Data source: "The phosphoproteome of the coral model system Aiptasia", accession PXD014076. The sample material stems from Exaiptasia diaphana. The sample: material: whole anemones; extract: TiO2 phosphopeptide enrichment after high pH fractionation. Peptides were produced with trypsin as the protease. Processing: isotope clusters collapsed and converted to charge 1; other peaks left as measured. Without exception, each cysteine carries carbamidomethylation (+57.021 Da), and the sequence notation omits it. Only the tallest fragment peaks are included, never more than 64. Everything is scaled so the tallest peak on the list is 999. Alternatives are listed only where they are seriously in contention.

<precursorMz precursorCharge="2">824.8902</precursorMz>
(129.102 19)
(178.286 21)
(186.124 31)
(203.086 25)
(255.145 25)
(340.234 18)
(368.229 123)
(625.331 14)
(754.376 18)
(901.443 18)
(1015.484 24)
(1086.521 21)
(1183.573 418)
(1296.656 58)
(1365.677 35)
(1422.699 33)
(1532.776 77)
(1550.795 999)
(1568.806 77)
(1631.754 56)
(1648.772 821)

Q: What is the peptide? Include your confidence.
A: KGS[+79.9663]LPANFESYISR
Est. probability: 99%

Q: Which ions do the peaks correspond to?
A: y5 = 625.331 | y6 = 754.376 | y7 = 901.443 | y8 = 1015.484 | y9 = 1086.521 | y10 = 1183.573 | y11 = 1296.656 | b2 = 186.124 | y12-H3PO4 = 1365.677 | y13-H3PO4 = 1422.699 | b3-H3PO4 = 255.145 | b4-H3PO4 = 368.229 | precursor = 1648.772

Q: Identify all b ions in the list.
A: b2.

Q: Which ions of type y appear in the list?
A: y5, y6, y7, y8, y9, y10 and y11.

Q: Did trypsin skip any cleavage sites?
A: n = 1; after K1.

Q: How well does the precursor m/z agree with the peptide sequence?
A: The deviation from the calculated m/z of 824.8902 is 0.0 ppm.